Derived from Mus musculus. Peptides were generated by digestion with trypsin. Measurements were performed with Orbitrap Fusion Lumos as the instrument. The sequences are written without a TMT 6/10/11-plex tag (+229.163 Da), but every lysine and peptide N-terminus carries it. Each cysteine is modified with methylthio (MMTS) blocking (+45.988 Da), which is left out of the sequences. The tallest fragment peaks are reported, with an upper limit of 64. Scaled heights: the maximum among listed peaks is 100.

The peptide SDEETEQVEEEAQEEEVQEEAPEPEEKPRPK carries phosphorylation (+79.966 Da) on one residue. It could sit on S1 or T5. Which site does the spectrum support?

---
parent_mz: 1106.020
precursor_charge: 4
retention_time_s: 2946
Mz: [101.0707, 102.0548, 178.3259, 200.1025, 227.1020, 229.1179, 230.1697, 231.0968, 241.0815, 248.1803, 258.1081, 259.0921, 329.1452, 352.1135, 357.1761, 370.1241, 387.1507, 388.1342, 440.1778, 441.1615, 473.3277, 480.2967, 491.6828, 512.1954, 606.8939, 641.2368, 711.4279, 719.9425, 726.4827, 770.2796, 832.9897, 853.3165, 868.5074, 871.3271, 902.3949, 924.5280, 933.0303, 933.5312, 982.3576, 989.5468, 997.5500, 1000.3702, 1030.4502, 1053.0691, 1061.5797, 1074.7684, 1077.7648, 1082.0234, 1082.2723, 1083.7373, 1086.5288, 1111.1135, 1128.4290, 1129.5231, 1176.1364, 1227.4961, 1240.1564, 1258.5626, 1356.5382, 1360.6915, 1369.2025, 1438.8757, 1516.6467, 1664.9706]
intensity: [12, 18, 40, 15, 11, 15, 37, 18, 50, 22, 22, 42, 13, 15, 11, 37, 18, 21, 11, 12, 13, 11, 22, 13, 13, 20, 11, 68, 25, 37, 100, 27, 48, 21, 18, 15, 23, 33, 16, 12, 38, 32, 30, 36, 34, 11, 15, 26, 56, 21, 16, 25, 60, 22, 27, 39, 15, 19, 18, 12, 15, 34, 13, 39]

Localized to S1: S[Phospho]DEETEQVEEEAQEEEVQEEAPEPEEKPRPK. b2 at 512.1954, b3 at 641.2368 and b4 at 770.2796 will fit S1 but will not fit T5.

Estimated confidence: high, 99%
Annotated peaks: {"473.3277": "y2", "726.4827": "y4", "1083.7373": "y5", "606.8939": "y6++", "1438.8757": "y8", "719.9425": "y8++", "480.2967": "y8+++", "1664.9706": "y10", "832.9897": "y10++", "868.5074": "y11++", "933.0303": "y12++", "997.5500": "y13++", "1061.5797": "y14++", "1111.1135": "y15++", "1240.1564": "y17++", "512.1954": "b2", "641.2368": "b3", "770.2796": "b4", "871.3271": "b5", "1000.3702": "b6", "1128.4290": "b7", "1227.4961": "b8", "1356.5382": "b9", "711.4279": "y8-NH3++", "1053.0691": "y14-NH3++", "853.3165": "b5-H2O", "902.3949": "b6-H3PO4", "982.3576": "b6-H2O", "1030.4502": "b7-H3PO4", "1129.5231": "b8-H3PO4", "1258.5626": "b9-H3PO4", "1516.6467": "b11-H3PO4", "200.1025": "internal-AQ", "227.1020": "internal-PE", "229.1179": "internal-VE", "231.0968": "internal-ET", "241.0815": "internal-EE-H2O", "258.1081": "internal-EQ", "259.0921": "internal-EE", "329.1452": "internal-EAQ", "357.1761": "internal-EQV", "370.1241": "internal-EEE-H2O", "387.1507": "internal-QEE", "388.1342": "internal-EEE", "101.0707": "Q immonium", "102.0548": "E immonium", "230.1697": "tag ion", "933.5312": "y12++ M+1"}